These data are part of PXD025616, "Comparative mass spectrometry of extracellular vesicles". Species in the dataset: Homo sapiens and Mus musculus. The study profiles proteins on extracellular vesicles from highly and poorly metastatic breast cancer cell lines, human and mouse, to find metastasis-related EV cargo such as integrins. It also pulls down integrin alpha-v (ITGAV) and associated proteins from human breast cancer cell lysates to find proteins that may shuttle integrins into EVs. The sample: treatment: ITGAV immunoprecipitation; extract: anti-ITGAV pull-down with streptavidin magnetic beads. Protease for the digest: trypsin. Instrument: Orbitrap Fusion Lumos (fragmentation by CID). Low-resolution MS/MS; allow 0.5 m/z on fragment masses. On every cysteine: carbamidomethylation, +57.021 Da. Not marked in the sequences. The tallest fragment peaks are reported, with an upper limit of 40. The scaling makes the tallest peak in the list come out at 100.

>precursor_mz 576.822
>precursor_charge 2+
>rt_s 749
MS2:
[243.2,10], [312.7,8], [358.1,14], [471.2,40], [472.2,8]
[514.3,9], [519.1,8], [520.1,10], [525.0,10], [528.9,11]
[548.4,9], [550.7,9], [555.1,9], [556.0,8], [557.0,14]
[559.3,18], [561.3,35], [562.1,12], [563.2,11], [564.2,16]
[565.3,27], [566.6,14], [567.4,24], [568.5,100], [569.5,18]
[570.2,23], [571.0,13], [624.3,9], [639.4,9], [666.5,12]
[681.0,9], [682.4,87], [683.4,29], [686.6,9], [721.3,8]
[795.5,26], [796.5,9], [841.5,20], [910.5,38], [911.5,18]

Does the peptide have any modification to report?
No.

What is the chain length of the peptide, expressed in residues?
Its length is 9 residues.

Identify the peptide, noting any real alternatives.
1) ELLDLKEHR (fairly confident)

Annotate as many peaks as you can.
243.2: b2, 471.2: b4, 472.2: b4 iso1, 682.4: y5, 683.4: y5 iso1, 841.5: b7, 910.5: y7, 911.5: y7 iso1

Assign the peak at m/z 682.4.
That's y5 at m/z 682.4, in other words the last 5 residues (LKEHR), charge 1+.